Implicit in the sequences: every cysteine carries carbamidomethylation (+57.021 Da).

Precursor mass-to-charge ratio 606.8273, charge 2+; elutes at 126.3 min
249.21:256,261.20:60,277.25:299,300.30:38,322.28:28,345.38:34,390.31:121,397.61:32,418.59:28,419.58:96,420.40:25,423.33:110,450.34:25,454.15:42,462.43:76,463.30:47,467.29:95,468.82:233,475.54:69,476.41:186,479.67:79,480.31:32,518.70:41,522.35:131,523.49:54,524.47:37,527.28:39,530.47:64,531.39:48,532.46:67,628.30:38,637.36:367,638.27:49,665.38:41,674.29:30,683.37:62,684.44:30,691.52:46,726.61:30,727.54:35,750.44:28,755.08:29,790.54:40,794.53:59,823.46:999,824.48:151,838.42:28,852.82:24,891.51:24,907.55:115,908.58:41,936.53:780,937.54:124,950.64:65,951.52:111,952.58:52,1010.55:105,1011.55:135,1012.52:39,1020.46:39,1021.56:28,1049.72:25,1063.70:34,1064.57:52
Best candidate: YLIWDVTFR - secure, 99%
Modifications: none; Molecular formula: C60H85N13O14; Theoretical neutral mass: 1211.6339 Da; Explained intensity: 63%; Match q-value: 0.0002; Residues whose order the peaks leave open: F8-R9
What each peak is: y2 at 322.28; y3 at 423.33; y4 at 522.35; y5 at 637.36; y6 at 823.46; y7 at 936.53; y7^2 at 468.82; y8 at 1049.72; b2 at 277.25; b3 at 390.31; b5 at 691.52; b6 at 790.54; b7 at 891.51; b8-H2O at 1020.46; a2 at 249.21; a8 at 1010.55; y4 iso1 at 523.49; y5 iso1 at 638.27; y6 iso1 at 824.48; y7 iso1 at 937.54; b8-H2O iso1 at 1021.56

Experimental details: Enzymatic digestion was performed using trypsin. Fragmented by CID. Fragment m/z values are accurate only to about 0.5.